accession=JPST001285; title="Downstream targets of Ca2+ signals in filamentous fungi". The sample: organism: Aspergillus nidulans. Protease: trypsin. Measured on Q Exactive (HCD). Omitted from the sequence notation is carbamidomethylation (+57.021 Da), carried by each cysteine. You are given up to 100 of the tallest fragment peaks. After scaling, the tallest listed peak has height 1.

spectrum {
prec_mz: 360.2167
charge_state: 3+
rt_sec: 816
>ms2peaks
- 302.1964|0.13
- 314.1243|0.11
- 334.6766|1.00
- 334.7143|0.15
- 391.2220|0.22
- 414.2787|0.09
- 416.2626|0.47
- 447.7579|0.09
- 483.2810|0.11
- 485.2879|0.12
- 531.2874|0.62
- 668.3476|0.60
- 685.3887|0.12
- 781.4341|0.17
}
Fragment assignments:
| m/z | ion |
|---|---|
| 416.2626 | y4 |
| 531.2874 | y5 +D |
| 668.3476 | y6 +H |
| 334.6766 | y6^2 |
| 781.4341 | y7 +I |
| 391.2220 | y7^2 |
| 447.7579 | y8^2 +L |
| 483.2810 | y9^2 +A |
Best hit: IALIHDGLAR
Match probability: 99%
Precursor mass error: -1.1 ppm
Bonds covered: 6 of 9
Measured neutral mass: 1077.628 Da
Residues the ladder does not order: G7-R10